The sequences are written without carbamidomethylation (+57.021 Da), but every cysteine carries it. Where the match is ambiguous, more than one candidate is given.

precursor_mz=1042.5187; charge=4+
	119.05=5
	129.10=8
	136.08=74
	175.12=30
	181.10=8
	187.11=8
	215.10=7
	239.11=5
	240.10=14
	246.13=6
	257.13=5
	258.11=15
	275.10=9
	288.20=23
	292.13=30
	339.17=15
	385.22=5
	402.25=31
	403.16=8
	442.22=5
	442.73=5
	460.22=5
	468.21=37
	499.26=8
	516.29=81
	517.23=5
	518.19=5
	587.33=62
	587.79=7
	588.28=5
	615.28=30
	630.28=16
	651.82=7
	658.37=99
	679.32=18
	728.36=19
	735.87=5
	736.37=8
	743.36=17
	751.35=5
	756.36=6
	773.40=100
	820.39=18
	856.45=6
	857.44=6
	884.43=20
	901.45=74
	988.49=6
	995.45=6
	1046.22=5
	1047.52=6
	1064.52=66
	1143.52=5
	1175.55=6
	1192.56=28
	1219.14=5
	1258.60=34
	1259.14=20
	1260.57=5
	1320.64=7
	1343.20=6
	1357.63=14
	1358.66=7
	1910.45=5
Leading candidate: [Gln->pyro-Glu]-QVQEFLKDGDDVIIIGVFKGESDPAYQQYQDAANNLR (confidence 98%)
Theoretical neutral mass: 4166.0233 Da | Matched intensity: 81% | From protein: Protein disulfide-isomerase A4 (PDIA4, P13667) | Species: Homo sapiens | Measured neutral mass: 4166.046 Da
Peak identities:
175.12 → y(1)
288.20 → y(2)
402.25 → y(3)
516.29 → y(4)
587.33 → y(5)
658.37 → y(6)
773.40 → y(7)
901.45 → y(8)
1064.52 → y(9)
1192.56 → y(10)
1320.64 → y(11)
339.17 → b(3)
468.21 → b(4)
615.28 → b(5)
728.36 → b(6)
1357.63 → b(12)
679.32 → b(12)^2
735.87 → b(13)^2
385.22 → y(3)-NH3
499.26 → y(4)-NH3
756.36 → y(7)-NH3
884.43 → y(8)-NH3
442.22 → y(8)-H2O^2
1175.55 → y(10)-NH3
587.79 → y(10)-H2O^2
588.28 → y(10)-NH3^2
651.82 → y(11)-H2O^2
187.11 → int DV-CO
215.10 → int DV
240.10 → int QE-H2O
257.13 → int QQ
258.11 → int QE
292.13 → int YQ
460.22 → int PAYQ
751.35 → int PAYQQY
136.08 → Y immonium
442.73 → y(8)-H2O^2 13C
736.37 → b(13)^2 13C

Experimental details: The analysed material came from Homo sapiens. enzyme=trypsin. The method of fragmentation was HCD.